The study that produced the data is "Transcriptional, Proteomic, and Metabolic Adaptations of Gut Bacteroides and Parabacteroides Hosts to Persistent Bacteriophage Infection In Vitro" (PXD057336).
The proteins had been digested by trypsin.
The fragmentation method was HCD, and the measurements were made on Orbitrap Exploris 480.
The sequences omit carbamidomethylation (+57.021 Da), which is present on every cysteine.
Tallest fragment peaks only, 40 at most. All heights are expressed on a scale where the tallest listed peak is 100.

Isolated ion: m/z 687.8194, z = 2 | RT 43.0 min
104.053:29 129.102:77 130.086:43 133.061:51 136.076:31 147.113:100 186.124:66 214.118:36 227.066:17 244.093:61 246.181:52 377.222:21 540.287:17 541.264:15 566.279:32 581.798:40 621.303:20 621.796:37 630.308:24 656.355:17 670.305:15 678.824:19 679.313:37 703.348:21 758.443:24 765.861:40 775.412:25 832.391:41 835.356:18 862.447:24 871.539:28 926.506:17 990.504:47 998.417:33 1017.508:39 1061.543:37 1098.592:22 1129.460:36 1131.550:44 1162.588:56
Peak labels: [(147.113, "y(1) +K"), (246.181, "y(2) +V"), (377.222, "y(3) +M"), (540.287, "y(4) +Y"), (703.348, "y(5) +Y"), (832.391, "y(6) +E"), (1017.508, "y(8) +GK"), (1131.550, "y(9) +N"), (566.279, "y(9)^2"), (630.308, "y(10)^2 +Q"), (244.093, "b(2) +DQ"), (835.356, "b(7)"), (998.417, "b(8) +Y"), (1129.460, "b(9) +M"), (129.102, "y(1)-H2O"), (130.086, "y(1)-NH3"), (621.303, "y(10)-H2O^2"), (621.796, "y(10)-NH3^2"), (227.066, "b(2)-NH3"), (679.313, "precursor-NH3^2"), (186.124, "int GK"), (104.053, "M immonium"), (136.076, "Y immonium")]
Candidates, best first:
* DQNGKEYYMVK - confident, 99%
Modified residues: none
Formula: C60H91N15O20S
Calculated monoisotopic mass: 1373.6286 Da
Intensity explained: 63%
Bond coverage: 9 of 10
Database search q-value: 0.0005
Stretches of unproven order: G4-K5
Another precursor seems to contribute: NVTAGASPM[Oxidation]DIKR (2+), giving b(2) 214.118, y(6) 775.412, y(7) 862.447, y(9) 990.504, y(10) 1061.543, y(11) 1162.588